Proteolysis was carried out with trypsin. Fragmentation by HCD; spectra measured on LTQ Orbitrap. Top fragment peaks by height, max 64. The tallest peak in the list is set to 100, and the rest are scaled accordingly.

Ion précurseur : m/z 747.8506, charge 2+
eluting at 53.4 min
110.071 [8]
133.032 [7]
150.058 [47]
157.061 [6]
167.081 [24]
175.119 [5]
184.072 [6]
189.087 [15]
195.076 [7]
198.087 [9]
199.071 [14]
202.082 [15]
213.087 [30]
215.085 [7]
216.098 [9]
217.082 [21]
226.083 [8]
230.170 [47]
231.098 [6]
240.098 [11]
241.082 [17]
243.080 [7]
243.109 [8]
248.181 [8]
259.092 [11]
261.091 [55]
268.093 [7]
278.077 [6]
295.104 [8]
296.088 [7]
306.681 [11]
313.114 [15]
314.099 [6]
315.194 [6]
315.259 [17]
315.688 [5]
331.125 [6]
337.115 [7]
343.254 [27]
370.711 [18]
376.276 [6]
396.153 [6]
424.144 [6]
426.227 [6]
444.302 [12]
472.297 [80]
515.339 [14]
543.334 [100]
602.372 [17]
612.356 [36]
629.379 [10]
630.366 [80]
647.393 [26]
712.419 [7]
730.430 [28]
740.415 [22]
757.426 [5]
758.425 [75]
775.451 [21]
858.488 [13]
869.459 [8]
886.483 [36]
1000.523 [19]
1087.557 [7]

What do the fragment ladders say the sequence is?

The neutral mass of the precursor (m/z 747.8506, 2+) is 1493.687 Da.

Take a proton (1.007) as the start and read the b series from the N-terminus:
b1 343.254: +342.247 = L/I with the terminal +229.16
b2 472.297: +129.043 = E
b3 543.334: +71.037 = A
b4 630.366: +87.032 = S
b5 758.425: +128.059 = Q
b6 886.483: +128.058 = Q
b7 1000.523: +114.040 = N
b8 1087.557: +87.034 = S
MH+ minus water minus the last b ion: 389.13 = a gap, left open

Reading, N- to C-terminus: [+229.1629]-LEASQQNS[389.13 Da] (unresolved stretches are given as masses). L is written for L/I.

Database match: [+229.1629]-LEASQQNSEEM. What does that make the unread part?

The gap of 389.13 is EEM, calculated 389.126.
Total: 1493.687 Da calculated, 1493.687 Da from the precursor.

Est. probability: 99%
Identified fragments: y1 at 150.058, int(NS-H2O) at 184.072, int(SE-CO) at 189.087, int(SQ-H2O) at 198.087, int(SE-H2O) at 199.071, int(NS) at 202.082, int(SQ) at 216.098, int(SE) at 217.082, intact tag at 230.170, int(EE-CO) at 231.098, int(EE-H2O) at 241.082, int(QN) at 243.109, int(EE) at 259.092, y2-H2O at 261.091, int(NSE-H2O) at 313.114, a1 at 315.259, int(NSE) at 331.125, b1 at 343.254, a2 at 444.302, b2 at 472.297, a3 at 515.339, b3 at 543.334, a4 at 602.372, b4-H2O at 612.356, b4 at 630.366, a5 at 730.430, b5-H2O at 740.415, b5 at 758.425, a6 at 858.488, b6-NH3 at 869.459, b6 at 886.483, b7 at 1000.523, b8 at 1087.557